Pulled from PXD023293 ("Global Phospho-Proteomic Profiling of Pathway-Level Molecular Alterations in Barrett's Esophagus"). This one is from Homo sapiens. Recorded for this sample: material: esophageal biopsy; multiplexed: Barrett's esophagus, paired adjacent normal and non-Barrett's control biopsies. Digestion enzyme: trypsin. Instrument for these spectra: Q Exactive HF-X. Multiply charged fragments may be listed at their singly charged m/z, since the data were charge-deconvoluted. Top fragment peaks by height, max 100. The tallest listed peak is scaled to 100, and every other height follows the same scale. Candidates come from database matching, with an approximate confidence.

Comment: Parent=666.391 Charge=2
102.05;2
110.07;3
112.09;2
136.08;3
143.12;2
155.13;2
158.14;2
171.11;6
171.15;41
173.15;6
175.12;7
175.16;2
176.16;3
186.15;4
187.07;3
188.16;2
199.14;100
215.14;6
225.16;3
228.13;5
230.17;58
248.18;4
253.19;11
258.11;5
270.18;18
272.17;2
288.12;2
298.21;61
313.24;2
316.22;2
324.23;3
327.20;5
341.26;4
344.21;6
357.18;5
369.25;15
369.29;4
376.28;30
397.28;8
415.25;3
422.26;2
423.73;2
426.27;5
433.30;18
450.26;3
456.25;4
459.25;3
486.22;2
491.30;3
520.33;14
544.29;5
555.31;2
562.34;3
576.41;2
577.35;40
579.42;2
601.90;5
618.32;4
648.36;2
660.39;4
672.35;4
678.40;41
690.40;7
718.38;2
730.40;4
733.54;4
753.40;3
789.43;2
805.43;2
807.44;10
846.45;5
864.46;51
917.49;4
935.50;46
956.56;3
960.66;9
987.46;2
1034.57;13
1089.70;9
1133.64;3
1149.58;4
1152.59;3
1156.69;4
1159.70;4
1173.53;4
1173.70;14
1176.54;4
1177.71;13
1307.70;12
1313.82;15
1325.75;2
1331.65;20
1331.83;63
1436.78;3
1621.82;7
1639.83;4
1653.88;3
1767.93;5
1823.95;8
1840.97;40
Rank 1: VVVVAGETGSGK(tmt) - 99%
Mods: a TMT 6/10/11-plex tag on K12; Intensity explained: 61%; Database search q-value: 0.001; Order not fixed by the main ion series: none
Identified fragments: 376.28 (y1), 433.30 (y2), 520.33 (y3), 577.35 (y4), 678.40 (y5), 807.44 (y6), 864.46 (y7), 935.50 (y8), 1034.57 (y9), 1133.64 (y10), 199.14 (b2), 298.21 (b3), 397.28 (b4), 660.39 (y5-H2O), 789.43 (y6-H2O), 846.45 (y7-H2O), 423.73 (y7-H2O 2+), 917.49 (y8-H2O), 459.25 (y8-H2O 2+), 171.15 (a2), 369.29 (a4), 143.12 (VA-CO internal), 171.11 (VA internal), 187.07 (GE internal), 228.13 (VAG internal), 258.11 (AGE internal), 270.18 (VVA internal), 288.12 (GET internal), 327.20 (VVAG internal), 357.18 (VAGE internal), 369.25 (VVVA internal), 102.05 (E immonium), 230.17 (tag ion)